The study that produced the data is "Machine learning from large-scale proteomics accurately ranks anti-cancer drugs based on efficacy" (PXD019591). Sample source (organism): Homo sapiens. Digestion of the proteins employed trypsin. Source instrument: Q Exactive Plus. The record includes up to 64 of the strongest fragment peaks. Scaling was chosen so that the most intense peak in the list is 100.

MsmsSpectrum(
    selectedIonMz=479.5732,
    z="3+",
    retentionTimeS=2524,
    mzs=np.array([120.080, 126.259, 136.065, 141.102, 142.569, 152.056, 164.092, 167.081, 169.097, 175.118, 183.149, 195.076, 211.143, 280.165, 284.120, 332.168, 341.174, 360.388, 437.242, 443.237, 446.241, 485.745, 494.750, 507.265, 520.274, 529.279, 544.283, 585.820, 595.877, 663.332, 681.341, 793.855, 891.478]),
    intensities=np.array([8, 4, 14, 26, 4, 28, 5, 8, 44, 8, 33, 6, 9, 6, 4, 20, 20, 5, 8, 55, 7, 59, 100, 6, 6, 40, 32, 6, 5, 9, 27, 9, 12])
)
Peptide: APLPS(ph)PLHTPGNR [99%]
Molecular formula: C60H98N19O20P | Mass error: +0.3 ppm | Bonds covered: 6 of 12 | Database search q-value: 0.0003 | Protein: Uncharacterized protein C8orf58 (C8orf58, Q8NAV2) | Location: 229-241 | Taxon: Homo sapiens | Measured neutral mass: 1435.698 Da | Stretches of unproven order: A1-P2, L3-S5, P6-L7, P10-N12
Fragment ions: {"141.102": "a2", "169.097": "b2", "175.118": "y1", "183.149": "PL-CO internal", "211.143": "PL internal", "332.168": "y6-H2O^2", "341.174": "y6^2", "443.237": "y4", "446.241": "y8^2", "529.279": "y10-H3PO4^2", "544.283": "y5", "585.820": "y11-H3PO4^2", "663.332": "y6-H2O", "681.341": "y6", "891.478": "y8"}